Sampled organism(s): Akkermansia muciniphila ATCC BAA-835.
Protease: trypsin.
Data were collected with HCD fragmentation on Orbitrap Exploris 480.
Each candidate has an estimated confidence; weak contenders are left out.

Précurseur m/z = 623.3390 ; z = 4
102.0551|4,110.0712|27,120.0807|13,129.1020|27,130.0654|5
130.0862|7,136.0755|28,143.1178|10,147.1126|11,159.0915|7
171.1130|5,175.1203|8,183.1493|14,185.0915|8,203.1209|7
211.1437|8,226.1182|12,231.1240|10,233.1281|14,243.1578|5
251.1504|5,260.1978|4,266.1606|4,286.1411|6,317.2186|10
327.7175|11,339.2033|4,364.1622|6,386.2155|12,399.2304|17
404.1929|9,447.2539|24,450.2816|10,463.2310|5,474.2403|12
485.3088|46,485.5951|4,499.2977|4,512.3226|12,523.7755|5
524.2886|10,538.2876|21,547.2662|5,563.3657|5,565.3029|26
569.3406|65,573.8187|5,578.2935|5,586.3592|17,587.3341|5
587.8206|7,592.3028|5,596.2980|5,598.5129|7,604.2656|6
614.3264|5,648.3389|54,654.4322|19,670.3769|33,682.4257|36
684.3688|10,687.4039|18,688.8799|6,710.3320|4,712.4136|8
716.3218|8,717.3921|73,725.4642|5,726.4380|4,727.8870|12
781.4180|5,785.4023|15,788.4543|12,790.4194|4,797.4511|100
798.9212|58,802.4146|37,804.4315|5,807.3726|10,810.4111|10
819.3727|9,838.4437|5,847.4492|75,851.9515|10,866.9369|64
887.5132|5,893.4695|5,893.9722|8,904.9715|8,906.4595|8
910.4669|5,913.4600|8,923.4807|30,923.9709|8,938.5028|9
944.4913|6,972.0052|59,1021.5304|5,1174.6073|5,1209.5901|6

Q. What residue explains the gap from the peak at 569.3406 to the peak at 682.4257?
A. Spacing 113.0851 -> leucine or isoleucine (L/I), residue mass 113.0841.

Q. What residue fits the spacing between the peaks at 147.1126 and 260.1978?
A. Delta = 113.0852; match: leucine or isoleucine (L/I) (residue mass 113.0841).

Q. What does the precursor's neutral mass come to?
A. Applying (m/z − 1.00728) × 4 yields 2489.327 Da.

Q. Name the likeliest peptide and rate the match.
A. IRELGIDPYGARFDVTTTPAGLK
How sure: 0.99
Runners-up: none

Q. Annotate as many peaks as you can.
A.
b7	797.45
y16(2+)	847.45
y14(2+)	717.39
b5	569.34
y15(2+)	798.92
y5	485.31
b14(2+)	802.41
b6	682.43
y7-NH3	670.38
imm(Y)	136.08
y1-H2O	129.10
y16(3+)	565.30
a6	654.43
y7	687.40
y6	586.36
imm(F)	120.08
b4	512.32
internal PAG	226.12
y8	788.45
y8-NH3(2+)	386.22
y1	147.11
b15(2+)	851.95
y3	317.22
internal LG-CO	143.12
y17(2+)	904.97
b16-H2O(2+) iso1	893.97
y1-NH3	130.09
y13(2+)	688.88
b17-NH3(2+)	944.49
internal GID	286.14
y16-H2O(2+)	838.44
y9	887.51
internal LG	171.11
y5(2+)	243.16
b16-H2O(2+)	893.47
internal PAGL	339.20
y2	260.20
imm(E)	102.06